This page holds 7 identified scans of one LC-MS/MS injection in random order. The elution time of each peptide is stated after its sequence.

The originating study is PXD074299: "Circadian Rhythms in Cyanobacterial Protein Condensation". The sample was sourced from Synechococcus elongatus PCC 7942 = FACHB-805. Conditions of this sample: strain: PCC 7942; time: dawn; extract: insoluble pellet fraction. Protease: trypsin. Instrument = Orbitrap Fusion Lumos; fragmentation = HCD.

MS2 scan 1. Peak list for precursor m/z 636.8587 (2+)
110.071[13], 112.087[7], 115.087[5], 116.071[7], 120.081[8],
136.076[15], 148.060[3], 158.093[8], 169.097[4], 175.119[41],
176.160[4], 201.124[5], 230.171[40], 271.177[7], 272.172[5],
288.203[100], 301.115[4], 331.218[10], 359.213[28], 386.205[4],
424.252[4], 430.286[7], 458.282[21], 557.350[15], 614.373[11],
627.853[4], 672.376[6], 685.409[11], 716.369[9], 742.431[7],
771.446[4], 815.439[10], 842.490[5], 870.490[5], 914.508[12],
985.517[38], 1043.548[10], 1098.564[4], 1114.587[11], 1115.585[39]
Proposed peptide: (tmt)-EVVGAGQDIR [almost certain]
Fragment assignments:
- 175.119: y1
- 288.203: y2
- 716.369: y7
- 815.439: y8
- 914.508: y9
- 359.213: b1
- 458.282: b2
- 557.350: b3
- 614.373: b4
- 685.409: b5
- 742.431: b6
- 870.490: b7
- 985.517: b8
- 158.093: y1-NH3
- 271.177: y2-NH3
- 386.205: y3-NH3
- 331.218: a1
- 430.286: a2
- 842.490: a7
- 627.853: prec-H2O²⁺
- 301.115: int GQD
- 112.087: imm(R-NH3)
- 230.171: cleaved tag
RT (min): 59.9

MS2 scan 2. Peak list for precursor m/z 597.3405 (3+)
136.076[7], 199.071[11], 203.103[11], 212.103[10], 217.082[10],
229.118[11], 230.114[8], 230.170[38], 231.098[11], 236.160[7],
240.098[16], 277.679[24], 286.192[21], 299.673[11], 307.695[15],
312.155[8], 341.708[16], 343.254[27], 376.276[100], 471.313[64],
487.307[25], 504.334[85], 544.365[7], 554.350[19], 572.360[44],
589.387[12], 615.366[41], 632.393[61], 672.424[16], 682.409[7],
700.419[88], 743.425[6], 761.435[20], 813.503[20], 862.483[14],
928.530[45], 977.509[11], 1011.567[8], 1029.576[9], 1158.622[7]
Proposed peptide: (tmt)-LQTQLDTEQQK(tmt) [almost certain]
Fragment assignments:
- 376.276: y1
- 504.334: y2
- 632.393: y3
- 761.435: y4
- 862.483: y5
- 977.509: y6
- 343.254: b1
- 471.313: b2
- 572.360: b3
- 700.419: b4
- 813.503: b5
- 928.530: b6
- 1029.576: b7
- 1158.622: b8
- 487.307: y2-NH3
- 615.366: y3-NH3
- 743.425: y4-H2O
- 554.350: b3-H2O
- 682.409: b4-H2O
- 1011.567: b7-H2O
- 544.365: a3
- 672.424: a4
- 199.071: int DT-H2O
- 203.103: int TE-CO
- 212.103: int QT-H2O
- 217.082: int DT
- 229.118: int LD
- 230.114: int QT
- 231.098: int TE
- 230.170: cleaved tag
RT (min): 63.1

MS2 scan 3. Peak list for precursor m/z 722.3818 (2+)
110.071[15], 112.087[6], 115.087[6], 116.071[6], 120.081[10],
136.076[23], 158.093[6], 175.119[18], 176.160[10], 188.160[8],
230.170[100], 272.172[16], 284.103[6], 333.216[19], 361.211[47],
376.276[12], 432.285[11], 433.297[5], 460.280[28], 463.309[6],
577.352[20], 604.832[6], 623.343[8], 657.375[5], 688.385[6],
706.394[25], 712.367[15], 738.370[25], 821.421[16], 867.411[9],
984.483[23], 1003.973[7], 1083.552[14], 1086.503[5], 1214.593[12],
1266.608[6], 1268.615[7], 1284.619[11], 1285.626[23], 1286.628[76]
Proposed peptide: (tmt)-MVYDEGGSK(tmt) [almost certain]
Fragment assignments:
- 376.276: y1
- 463.309: y2
- 577.352: y4
- 706.394: y5
- 821.421: y6
- 984.483: y7
- 1083.552: y8
- 361.211: b1
- 460.280: b2
- 623.343: b3
- 738.370: b4
- 867.411: b5
- 688.385: y5-H2O
- 333.216: a1
- 432.285: a2
- 136.076: imm(Y)
- 230.170: cleaved tag
RT (min): 62.1

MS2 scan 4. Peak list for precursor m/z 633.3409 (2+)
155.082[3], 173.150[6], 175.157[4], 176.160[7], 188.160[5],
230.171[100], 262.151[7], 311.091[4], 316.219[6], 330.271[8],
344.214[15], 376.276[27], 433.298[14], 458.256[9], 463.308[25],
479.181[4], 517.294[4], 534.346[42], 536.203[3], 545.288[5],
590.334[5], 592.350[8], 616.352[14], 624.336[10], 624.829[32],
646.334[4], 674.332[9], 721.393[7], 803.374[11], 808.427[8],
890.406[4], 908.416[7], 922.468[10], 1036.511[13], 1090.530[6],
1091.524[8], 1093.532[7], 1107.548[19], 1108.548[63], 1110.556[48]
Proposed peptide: (tmt)-NNSEESK(tmt) [almost certain]
Fragment assignments:
- 376.276: y1
- 463.308: y2
- 592.350: y3
- 721.393: y4
- 808.427: y5
- 922.468: y6
- 344.214: b1
- 458.256: b2
- 545.288: b3
- 674.332: b4
- 803.374: b5
- 890.406: b6
- 316.219: a1
- 517.294: a3
- 646.334: a4
- 624.336: prec-H2O²⁺
- 624.829: prec-NH3²⁺
- 230.171: cleaved tag
RT (min): 50.9

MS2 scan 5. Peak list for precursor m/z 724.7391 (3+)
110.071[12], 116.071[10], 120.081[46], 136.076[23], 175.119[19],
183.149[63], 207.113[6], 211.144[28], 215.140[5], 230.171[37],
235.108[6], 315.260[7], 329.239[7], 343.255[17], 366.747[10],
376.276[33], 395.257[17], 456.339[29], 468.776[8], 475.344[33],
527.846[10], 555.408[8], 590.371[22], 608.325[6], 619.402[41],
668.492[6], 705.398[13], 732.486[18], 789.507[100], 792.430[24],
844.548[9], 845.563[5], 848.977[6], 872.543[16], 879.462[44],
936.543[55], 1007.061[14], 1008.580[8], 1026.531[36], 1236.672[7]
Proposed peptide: (tmt)-IIYLGM(ox)PLFSSDDVK(tmt) [almost certain]
Fragment assignments:
- 376.276: y1
- 475.344: y2
- 590.371: y3
- 705.398: y4
- 792.430: y5
- 879.462: y6
- 1026.531: y7
- 1236.672: y9
- 343.255: b1
- 456.339: b2
- 619.402: b3
- 732.486: b4
- 789.507: b5
- 936.543: b6
- 872.543: b6-CH4SO
- 315.260: a1
- 183.149: int PL-CO
- 207.113: int FS-CO
- 211.144: int PL
- 235.108: int FS
- 120.081: imm(F)
- 136.076: imm(Y)
- 230.171: cleaved tag
RT (min): 90.4

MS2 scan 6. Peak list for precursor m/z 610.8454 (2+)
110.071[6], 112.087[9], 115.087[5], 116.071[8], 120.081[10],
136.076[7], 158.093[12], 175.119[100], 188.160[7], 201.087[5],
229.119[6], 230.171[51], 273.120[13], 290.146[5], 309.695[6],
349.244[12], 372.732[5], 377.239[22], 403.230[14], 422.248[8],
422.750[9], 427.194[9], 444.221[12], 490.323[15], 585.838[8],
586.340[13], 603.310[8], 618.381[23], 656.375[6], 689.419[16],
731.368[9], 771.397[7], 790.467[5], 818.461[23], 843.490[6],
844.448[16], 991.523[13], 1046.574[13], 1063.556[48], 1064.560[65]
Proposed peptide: (tmt)-FLQAELDR [almost certain]
Fragment assignments:
- 175.119: y1
- 290.146: y2
- 403.230: y3
- 603.310: y5
- 731.368: y6
- 844.448: y7
- 377.239: b1
- 490.323: b2
- 618.381: b3
- 689.419: b4
- 818.461: b5
- 1046.574: b7
- 158.093: y1-NH3
- 273.120: y2-NH3
- 349.244: a1
- 790.467: a5
- 201.087: int AE
- 229.119: int LD
- 112.087: imm(R-NH3)
- 120.081: imm(F)
- 230.171: cleaved tag
Probably co-isolated: (tmt)-RSEGIAVIDVLPGDR (3+, m/z 609.35): y4 444.221, y6 656.375, y7 771.397, b6 843.490
RT (min): 73.0

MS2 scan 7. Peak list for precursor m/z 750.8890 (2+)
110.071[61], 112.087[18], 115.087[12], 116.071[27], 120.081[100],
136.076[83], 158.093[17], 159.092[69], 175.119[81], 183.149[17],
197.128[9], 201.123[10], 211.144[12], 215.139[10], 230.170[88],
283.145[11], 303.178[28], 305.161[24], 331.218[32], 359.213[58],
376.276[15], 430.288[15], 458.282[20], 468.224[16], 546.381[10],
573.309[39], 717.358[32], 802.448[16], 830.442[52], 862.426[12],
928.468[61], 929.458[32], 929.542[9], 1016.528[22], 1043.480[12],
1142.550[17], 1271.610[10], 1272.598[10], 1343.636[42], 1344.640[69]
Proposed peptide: (tmt)-EVDGSLWYFR [almost certain]
Fragment assignments:
- 175.119: y1
- 928.468: y7
- 359.213: b1
- 458.282: b2
- 573.309: b3
- 717.358: b5
- 830.442: b6
- 1016.528: b7
- 158.093: y1-NH3
- 305.161: y2-NH3
- 468.224: y3-NH3
- 331.218: a1
- 430.288: a2
- 802.448: a6
- 201.123: int SL
- 112.087: imm(R-NH3)
- 120.081: imm(F)
- 136.076: imm(Y)
- 159.092: imm(W)
- 230.170: cleaved tag
- 929.458: y7 M+1
RT (min): 82.6